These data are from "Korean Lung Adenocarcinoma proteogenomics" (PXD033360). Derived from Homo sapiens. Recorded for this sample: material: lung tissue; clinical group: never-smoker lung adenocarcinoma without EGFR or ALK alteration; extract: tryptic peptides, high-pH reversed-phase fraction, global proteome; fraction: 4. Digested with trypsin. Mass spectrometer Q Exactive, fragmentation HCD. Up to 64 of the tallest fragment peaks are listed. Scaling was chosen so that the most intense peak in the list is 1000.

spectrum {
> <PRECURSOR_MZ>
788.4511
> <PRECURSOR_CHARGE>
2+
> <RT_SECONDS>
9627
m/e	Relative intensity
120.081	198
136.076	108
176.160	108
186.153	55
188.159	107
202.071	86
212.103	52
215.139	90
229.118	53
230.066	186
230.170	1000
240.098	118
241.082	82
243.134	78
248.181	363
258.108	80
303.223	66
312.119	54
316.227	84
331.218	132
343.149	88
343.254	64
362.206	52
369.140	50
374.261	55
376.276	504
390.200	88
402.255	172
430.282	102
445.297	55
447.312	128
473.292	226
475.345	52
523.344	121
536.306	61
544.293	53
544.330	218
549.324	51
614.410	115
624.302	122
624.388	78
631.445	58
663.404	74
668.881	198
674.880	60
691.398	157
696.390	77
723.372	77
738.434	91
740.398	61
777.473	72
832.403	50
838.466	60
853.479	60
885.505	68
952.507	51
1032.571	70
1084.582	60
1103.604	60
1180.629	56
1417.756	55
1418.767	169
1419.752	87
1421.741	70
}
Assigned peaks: immonium F 120.08, cleaved tag 230.17, a1 303.22, b1 331.22, a2 374.26, y1 376.28, b2 402.26, a3 445.30, b3 473.29, y2 523.34, b4 544.33, y3 624.39, a5 663.40, b5 691.40, y4 738.43, b6 838.47, y5 885.51, b7 952.51, y6 1032.57, y7 1103.60
Call: [TMT6plex]-TAAAFFNTFK[TMT6plex]
Confidence: 99%
Modifications: a TMT 6/10/11-plex tag on the N-terminus and a TMT 6/10/11-plex tag on K10 | Calculated monoisotopic mass: 1574.8863 Da | Cleavages seen: 9 of 9 | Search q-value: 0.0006 | Taxon: Homo sapiens | Cleavage: one end was not made by the enzyme | Order not fixed by the main ion series: none